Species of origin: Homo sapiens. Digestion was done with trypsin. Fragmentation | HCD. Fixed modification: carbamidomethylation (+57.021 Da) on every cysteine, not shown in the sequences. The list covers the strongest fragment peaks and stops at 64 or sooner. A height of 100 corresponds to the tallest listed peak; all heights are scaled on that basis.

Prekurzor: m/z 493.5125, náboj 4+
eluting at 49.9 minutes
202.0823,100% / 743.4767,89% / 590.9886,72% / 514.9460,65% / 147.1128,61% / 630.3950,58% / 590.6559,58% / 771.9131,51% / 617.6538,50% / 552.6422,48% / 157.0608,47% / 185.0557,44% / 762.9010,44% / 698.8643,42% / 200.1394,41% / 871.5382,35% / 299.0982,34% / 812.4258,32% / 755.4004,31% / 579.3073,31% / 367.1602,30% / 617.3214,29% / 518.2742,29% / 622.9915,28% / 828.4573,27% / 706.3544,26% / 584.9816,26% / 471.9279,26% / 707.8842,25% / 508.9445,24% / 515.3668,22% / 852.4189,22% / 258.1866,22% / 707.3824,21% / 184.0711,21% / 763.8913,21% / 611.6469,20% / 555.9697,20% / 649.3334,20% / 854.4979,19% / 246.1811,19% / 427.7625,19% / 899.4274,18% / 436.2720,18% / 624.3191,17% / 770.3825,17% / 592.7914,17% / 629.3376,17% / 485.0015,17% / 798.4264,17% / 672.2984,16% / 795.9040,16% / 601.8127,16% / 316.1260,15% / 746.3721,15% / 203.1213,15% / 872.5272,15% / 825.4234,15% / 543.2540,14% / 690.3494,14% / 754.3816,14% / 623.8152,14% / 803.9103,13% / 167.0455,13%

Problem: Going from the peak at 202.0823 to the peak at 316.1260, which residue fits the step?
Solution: The distance between the peaks is 114.0437, which fits the residue mass of asparagine (N), 114.0429.

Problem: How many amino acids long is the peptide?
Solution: Peptide length = 16 residues.

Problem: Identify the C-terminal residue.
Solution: Lysine [K].

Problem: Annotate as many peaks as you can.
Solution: 147.1128 is y1, 184.0711 is b2-H2O, 185.0557 is b2-NH3, 202.0823 is b2, 246.1811 is y2, 258.1866 is y4²⁺, 299.0982 is b3-NH3, 316.1260 is b3, 427.7625 is y7-NH3²⁺, 436.2720 is y7²⁺, 471.9279 is y11³⁺, 514.9460 is y12³⁺, 515.3668 is y4, 543.2540 is EREQ internal, 552.6422 is y13³⁺, 590.6559 is y14³⁺, 590.9886 is y14³⁺ iso1, 629.3376 is y10²⁺, 630.3950 is y5, 743.4767 is y6, 771.9131 is y12²⁺, 828.4573 is y13²⁺, 871.5382 is y7

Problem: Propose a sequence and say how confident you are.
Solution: SNNLEREQEQLDRIVK [99%]

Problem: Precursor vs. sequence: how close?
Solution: A theoretical m/z of 493.5118 puts the error at +1.4 ppm.

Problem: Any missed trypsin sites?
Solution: The count is 2, after R6 and R13.